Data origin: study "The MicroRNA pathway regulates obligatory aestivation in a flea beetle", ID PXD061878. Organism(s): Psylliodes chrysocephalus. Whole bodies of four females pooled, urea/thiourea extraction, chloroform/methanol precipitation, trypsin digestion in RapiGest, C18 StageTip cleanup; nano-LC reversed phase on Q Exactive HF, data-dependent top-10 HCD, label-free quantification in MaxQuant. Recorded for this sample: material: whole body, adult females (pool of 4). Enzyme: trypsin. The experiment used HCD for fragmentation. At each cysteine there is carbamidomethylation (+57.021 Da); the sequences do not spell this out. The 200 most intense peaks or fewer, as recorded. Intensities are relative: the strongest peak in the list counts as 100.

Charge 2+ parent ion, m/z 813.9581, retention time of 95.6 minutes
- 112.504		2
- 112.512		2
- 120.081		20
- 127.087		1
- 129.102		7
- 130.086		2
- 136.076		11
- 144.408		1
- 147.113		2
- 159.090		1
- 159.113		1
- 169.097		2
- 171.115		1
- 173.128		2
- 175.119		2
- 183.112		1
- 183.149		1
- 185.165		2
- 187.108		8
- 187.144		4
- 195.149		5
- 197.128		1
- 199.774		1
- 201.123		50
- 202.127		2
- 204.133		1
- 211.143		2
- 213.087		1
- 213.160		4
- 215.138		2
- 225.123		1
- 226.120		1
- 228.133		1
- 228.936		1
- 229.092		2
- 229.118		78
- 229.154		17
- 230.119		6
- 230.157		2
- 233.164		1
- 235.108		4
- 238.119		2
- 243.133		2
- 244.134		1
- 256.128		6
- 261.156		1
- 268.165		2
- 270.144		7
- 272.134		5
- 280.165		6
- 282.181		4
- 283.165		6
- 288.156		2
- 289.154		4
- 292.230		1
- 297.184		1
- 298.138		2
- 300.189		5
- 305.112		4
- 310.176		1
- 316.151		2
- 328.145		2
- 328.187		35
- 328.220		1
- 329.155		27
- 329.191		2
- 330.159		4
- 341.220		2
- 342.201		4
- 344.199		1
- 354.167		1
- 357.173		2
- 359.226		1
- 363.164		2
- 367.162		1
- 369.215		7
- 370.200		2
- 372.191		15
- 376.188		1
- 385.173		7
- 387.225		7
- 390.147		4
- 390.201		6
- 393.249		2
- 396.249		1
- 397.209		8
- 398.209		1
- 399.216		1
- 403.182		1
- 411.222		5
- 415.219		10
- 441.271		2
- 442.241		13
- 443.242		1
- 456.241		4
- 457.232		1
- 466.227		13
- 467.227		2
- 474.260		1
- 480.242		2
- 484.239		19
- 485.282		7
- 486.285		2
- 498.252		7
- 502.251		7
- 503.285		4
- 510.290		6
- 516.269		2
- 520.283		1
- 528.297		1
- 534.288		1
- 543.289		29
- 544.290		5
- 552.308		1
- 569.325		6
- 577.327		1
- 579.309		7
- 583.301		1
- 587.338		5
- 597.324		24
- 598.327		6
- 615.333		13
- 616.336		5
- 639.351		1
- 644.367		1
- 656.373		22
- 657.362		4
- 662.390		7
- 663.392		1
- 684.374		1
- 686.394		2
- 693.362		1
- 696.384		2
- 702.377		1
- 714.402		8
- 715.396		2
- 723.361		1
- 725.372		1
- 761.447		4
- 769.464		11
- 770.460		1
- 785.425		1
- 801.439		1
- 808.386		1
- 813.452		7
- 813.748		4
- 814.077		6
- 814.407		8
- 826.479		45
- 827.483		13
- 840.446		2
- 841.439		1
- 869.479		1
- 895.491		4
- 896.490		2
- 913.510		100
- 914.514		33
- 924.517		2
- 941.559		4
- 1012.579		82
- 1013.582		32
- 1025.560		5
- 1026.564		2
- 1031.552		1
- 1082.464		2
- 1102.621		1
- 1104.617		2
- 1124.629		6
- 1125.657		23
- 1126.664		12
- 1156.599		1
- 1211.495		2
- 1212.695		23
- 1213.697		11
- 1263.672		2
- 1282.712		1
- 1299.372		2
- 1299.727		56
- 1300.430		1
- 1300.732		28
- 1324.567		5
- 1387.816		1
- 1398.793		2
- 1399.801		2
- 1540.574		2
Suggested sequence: DLVSSLVSGLLTIGD(-h2o)R
Est. probability: 90%
PTMs: dehydration on D15 | Chemical formula: C71H123N19O24 | Theoretical neutral mass: 1625.8988 Da | Error: +1.7 ppm | Intensity explained: 70% | Bond coverage: 14 of 15 | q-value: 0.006 | Protein match: ATP-citrate synthase (PSYICH_LOCUS3022, A0A9P0CK62) | Organism: Psylliodes chrysocephalus
Peaks accounted for:
- 175.119: y1
- 272.134: y2
- 329.155: y3
- 442.241: y4
- 543.289: y5
- 656.373: y6
- 769.464: y7
- 826.479: y8
- 913.510: y9
- 1012.579: y10
- 1125.657: y11
- 1212.695: y12
- 1299.727: y13
- 1398.793: y14
- 229.118: b2
- 328.187: b3
- 415.219: b4
- 502.251: b5
- 615.333: b6
- 714.402: b7
- 801.439: b8
- 639.351: y6-17
- 1282.712: y13-17
- 310.176: b3-18
- 397.209: b4-18
- 484.239: b5-18
- 597.324: b6-18
- 840.446: b9-18
- 201.123: a2
- 300.189: a3
- 387.225: a4
- 474.260: a5
- 587.338: a6
- 159.113: int. VS-28
- 169.097: int. VS-18
- 171.115: int. GL
- 185.165: int. LV-28
- 187.108: int. VS
- 187.144: int. LT-28
- 197.128: int. LT-18
- 213.160: int. LV
- 215.138: int. LT
- 270.144: int. SSL-18
- 288.156: int. SSL
- 202.127: a2 M+1
- 230.119: b2 M+1
- 329.191: b3 M+1
- 330.159: y3 M+1
- 398.209: b4-18 M+1
- 443.242: y4 M+1
- 544.290: y5 M+1
- 598.327: b6-18 M+1
- 616.336: b6 M+1
- 770.460: y7 M+1
- 827.483: y8 M+1
- 914.514: y9 M+1
- 1013.582: y10 M+1
- 1126.664: y11 M+1
- 1213.697: y12 M+1
- 1300.732: y13 M+1
- 1399.801: y14 M+1